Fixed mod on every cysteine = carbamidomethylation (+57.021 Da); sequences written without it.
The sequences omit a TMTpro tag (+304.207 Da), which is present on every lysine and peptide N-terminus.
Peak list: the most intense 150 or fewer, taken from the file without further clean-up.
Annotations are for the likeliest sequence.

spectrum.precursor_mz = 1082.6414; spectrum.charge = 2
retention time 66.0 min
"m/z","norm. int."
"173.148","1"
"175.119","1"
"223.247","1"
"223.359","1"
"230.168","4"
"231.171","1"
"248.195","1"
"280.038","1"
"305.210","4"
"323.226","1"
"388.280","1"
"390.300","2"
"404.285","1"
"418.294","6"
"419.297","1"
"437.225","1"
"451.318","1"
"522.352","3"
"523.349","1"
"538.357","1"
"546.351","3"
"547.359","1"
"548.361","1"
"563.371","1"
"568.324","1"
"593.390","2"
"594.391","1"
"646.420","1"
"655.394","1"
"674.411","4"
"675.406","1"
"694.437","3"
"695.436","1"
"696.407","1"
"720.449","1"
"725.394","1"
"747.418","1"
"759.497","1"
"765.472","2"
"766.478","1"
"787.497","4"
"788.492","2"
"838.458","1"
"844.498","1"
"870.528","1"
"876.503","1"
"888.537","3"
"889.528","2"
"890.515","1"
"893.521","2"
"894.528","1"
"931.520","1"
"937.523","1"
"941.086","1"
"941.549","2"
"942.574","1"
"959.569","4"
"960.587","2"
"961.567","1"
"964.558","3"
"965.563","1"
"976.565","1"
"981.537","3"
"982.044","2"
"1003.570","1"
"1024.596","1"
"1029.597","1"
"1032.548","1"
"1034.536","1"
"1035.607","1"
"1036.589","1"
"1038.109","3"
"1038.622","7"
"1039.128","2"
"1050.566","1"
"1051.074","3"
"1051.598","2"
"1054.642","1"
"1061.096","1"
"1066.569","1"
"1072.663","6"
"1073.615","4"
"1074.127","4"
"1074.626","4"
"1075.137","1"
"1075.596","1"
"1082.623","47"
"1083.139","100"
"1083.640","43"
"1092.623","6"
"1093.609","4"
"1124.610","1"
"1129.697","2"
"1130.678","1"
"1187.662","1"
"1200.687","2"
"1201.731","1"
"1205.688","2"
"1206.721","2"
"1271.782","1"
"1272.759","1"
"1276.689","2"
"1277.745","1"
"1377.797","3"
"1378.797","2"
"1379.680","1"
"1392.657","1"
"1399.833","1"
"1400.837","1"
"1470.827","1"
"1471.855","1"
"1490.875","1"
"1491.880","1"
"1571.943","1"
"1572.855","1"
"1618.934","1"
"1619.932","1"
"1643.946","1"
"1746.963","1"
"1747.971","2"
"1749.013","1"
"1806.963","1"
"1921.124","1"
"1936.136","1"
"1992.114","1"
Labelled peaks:
522.352  y2
593.390  y3
694.437  y4
765.472  y5
893.521  y6
964.558  y7
1035.607  y8
1092.623  y9
1205.688  y10
1377.797  y12
1490.875  y13
1618.934  y14
1746.963  y15
418.294  b1
546.351  b2
674.411  b3
787.497  b4
888.537  b5
959.569  b6
1072.663  b7
1129.697  b8
1271.782  b10
1399.833  b11
1470.827  b12
1038.109  b15++
876.503  y6-NH3
1075.596  y9-NH3
870.528  b5-H2O
941.549  b6-H2O
1054.642  b7-H2O
1029.597  b15-NH3++
390.300  a1
646.420  a3
759.497  a4
305.210  intact tag
419.297  b1 M+1
547.359  b2 M+1
548.361  b2 M+2
594.391  y3 M+1
695.436  y4 M+1
766.478  y5 M+1
894.528  y6 M+1
965.563  y7 M+1
1378.797  y12 M+1
1400.837  b11 M+1
1491.880  y13 M+1
1619.932  y14 M+1
1747.971  y15 M+1
First choice: IQQLTALGAAQATAKA
Match confidence: 99%
Modifications: only the fixed ones
Precursor mass error: -8.8 ppm
Bond coverage: 15 of 15
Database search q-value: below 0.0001
Species: Homo sapiens

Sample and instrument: The study's record names Homo sapiens and Bos taurus. Experimental condition: strain: Expi293; material: cell line tryptic peptides; treatment: Tris quench. Peptides were produced with trypsin as the protease. Instrument = Orbitrap Ascend; fragmentation = HCD.